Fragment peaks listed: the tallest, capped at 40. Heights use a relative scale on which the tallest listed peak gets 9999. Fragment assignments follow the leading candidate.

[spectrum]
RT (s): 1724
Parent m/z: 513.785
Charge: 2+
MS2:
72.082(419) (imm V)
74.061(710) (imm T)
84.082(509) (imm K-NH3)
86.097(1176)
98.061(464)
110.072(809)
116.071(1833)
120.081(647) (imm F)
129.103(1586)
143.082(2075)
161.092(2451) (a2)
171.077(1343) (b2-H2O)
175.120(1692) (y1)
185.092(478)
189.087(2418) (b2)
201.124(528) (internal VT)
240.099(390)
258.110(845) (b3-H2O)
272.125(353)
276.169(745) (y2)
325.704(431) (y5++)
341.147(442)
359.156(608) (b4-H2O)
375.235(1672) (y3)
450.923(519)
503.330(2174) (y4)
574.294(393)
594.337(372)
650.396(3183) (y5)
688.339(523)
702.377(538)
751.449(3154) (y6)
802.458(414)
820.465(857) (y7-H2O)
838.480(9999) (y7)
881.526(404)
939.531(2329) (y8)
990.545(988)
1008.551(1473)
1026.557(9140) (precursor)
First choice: STSTFKVTR (confident)
Explained intensity: 75% | Backbone bonds with an ion: 8 of 8 | Source protein: Cation-independent mannose-6-phosphate receptor (IGF2R, P11717) | Protein's organism: Homo sapiens | Order not shown by the fragments: none

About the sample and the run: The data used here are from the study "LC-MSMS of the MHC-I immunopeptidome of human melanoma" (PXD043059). The sample was sourced from Homo sapiens. Experimental condition: extract: MHC class I immunoprecipitated peptides. Protease digestion: not performed. The data come from orbitrap.